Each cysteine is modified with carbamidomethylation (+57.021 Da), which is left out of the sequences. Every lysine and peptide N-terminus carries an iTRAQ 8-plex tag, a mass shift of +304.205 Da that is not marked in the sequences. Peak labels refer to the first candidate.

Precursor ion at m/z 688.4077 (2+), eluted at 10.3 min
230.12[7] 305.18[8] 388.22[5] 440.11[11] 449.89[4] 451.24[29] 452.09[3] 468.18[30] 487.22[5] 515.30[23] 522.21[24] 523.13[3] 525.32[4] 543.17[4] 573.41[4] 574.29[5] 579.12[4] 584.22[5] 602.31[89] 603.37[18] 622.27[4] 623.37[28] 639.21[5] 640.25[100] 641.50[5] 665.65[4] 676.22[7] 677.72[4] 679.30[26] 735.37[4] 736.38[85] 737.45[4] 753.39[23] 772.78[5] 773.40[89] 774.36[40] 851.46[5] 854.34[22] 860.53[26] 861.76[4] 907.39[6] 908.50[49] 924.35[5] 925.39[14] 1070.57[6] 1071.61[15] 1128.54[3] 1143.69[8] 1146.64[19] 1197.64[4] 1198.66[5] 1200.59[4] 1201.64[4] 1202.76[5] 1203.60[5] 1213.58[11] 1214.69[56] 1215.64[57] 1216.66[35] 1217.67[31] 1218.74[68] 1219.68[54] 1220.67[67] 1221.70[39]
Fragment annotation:
440.11,a1+
451.24,y1+
452.09,y1+ iso1
468.18,b1+
522.21,y2+
523.13,y2+ iso1
525.32,b2+
622.27,b3-H2O+
623.37,y3+
640.25,b3+
679.30,parent-H2O++
735.37,b4-H2O+
736.38,y4+
737.45,y4+ iso1
753.39,b4+
851.46,y5+
854.34,b5+
907.39,b6-H2O+
908.50,y6+
925.39,b6+
Assignment: YGDLTAK
ID confidence: very high, 99%
Chemical formula: C48[13C]14H102N14[15N]2O18
Backbone bonds with an ion: 6 of 6
Source protein: Leucine--tRNA ligase, cytoplasmic (CDC60, P26637)
Location: 453-459
Taxon: Saccharomyces cerevisiae
Precursor neutral mass: 1374.801 Da
Order not shown by the fragments: none

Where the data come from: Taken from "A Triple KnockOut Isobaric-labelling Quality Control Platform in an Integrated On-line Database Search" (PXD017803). Sample: Saccharomyces cerevisiae. Proteins were proteolysed with trypsin. For these spectra the fragmentation method was CID. Fragment m/z values are accurate only to about 0.5.